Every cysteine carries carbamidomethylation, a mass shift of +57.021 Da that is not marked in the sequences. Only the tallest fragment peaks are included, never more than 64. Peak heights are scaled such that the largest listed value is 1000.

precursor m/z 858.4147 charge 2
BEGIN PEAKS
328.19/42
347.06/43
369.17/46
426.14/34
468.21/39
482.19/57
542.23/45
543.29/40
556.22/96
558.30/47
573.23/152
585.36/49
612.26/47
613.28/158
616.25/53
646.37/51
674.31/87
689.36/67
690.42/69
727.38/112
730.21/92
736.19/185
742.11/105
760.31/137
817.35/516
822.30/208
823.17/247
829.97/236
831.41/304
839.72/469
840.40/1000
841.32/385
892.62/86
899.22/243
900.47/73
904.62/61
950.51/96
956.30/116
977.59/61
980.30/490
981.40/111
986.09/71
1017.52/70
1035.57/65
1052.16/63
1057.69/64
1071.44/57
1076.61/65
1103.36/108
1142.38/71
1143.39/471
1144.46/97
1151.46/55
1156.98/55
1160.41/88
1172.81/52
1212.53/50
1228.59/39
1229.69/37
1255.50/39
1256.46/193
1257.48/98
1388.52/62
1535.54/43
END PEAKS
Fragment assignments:
y2 328.19
b3 347.06
y4 556.22
b5 573.23
y5 613.28
b6 736.19
y6 760.31
y7 817.35
y13++ 823.17
b7 899.22
b8 956.30
y8 980.30
y8 M+1 981.40
b9 1103.36
b10-H2O 1142.38
y9 1143.39
y9 M+1 1144.46
b10 1160.41
y10 1256.46
y10 M+1 1257.48
b12 1388.52
b13 1535.54
Possible peptides:
  ADCILYYGFGDIFR[Label:13C(6)]	99%
Bond coverage: 11 of 13
Protein's organism: Homo sapiens
Observed mass: 1714.815 Da

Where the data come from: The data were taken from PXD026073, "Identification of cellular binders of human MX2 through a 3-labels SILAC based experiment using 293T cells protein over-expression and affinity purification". Sample from Homo sapiens. Sample conditions: strain: 293T; material: cell lysate; extract: streptavidin affinity purification. Digestion protease: trypsin. Instrument = LTQ Orbitrap Velos. The fragment scans are low resolution (about ±0.5 m/z).